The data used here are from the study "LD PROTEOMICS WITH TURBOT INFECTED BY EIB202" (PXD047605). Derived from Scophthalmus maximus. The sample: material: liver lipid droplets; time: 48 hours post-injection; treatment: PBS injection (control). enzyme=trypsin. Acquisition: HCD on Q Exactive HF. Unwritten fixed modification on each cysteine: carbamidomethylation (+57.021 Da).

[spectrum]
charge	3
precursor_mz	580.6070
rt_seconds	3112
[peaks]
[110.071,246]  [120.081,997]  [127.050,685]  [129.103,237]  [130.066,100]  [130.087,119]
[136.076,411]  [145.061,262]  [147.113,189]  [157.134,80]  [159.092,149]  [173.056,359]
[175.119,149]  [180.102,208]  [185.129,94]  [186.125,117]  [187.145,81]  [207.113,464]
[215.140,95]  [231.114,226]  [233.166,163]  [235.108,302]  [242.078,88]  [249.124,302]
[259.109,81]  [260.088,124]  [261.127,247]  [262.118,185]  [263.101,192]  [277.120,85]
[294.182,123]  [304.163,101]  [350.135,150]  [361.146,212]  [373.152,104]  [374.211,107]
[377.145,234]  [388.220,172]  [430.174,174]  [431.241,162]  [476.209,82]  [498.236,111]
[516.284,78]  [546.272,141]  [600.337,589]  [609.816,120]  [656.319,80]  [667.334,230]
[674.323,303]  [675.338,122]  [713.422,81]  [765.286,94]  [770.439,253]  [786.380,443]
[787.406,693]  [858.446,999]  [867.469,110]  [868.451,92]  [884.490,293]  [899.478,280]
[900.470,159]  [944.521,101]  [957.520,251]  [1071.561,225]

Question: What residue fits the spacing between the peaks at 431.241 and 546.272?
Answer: Here the gap is 115.031, a match for aspartate (D) with its residue mass of 115.027.

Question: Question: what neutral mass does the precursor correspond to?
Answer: Result 1738.799 Da; calc: (m/z − 1.00728) × 3.

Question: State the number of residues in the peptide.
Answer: It contains 15 residues.

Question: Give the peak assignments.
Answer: y1 +K (147.113) | y2 +F (294.182) | y3 +H (431.241) | y4 +D (546.272) | y5 +Q (674.323) | y6 +L (787.406) | y7 +A (858.446) | y8 +V (957.520) | y9 +N (1071.561) | y10++ +F (609.816) | y11++ +D (667.334) | b2 +GD (173.056) | b3 +S (260.088) | y1-H2O (129.103) | y1-NH3 (130.087) | y5-H2O (656.319) | b3-H2O (242.078) | b7-H2O (765.286) | a2 (145.061) | int. AL-CO (157.134) | int. AL (185.129) | int. SF-CO (207.113) | int. SF (235.108) | int. FN (262.118) | int. FD (263.101) | int. DSF (350.135) | int. DFN (377.145) | imm(H) (110.071) | imm(F) (120.081)

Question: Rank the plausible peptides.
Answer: GDSFDFNVALQDHFK (99%)

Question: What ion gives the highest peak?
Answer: m/z 858.446, ion y7, the last 7 residues (ALQDHFK), charge 1+.

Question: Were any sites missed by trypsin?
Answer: Missed cleavages: none.

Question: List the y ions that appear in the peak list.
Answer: y1, y2, y3, y4, y5, y6, y7, y8, y9, y10 and y11.